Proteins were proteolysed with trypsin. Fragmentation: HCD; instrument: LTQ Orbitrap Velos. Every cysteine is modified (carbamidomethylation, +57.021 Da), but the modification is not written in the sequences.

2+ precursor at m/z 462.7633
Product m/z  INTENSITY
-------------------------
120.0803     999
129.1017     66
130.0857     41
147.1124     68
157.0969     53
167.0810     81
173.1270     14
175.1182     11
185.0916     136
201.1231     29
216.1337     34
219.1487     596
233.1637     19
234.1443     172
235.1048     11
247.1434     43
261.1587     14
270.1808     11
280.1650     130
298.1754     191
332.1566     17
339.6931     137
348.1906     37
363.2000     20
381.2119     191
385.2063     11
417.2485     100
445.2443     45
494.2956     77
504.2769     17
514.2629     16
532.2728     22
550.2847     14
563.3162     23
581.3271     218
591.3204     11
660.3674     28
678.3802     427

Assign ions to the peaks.
ion	m/z
y1	147.1124
y2	234.1443
y3	381.2119
y4	494.2956
y5	581.3271
y6	678.3802
y6^2	339.6931
b2	247.1434
y1-H2O	129.1017
y1-NH3	130.0857
y2-H2O	216.1337
y3-H2O	363.2000
y5-H2O	563.3162
y6-H2O	660.3674
a2	219.1487
int PS-CO	157.0969
int PS-H2O	167.0810
int SL-CO	173.1270
int PS	185.0916
int SL	201.1231
int LF-CO	233.1637
int FS	235.1048
int LF	261.1587
int PSL-H2O	280.1650
int PSL	298.1754
int SLF	348.1906
int PSLF	445.2443
int PSLFS	532.2728
F immonium	120.0803

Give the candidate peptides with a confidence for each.
FVPSLFSK
Probability correct: 99%

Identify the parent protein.
Caspase-7 (CASP7, P55210), residues 31 to 38.

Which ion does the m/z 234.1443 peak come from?
At m/z 234.1443 the ion is y2, which denotes the last 2 residues (SK), charge 1+.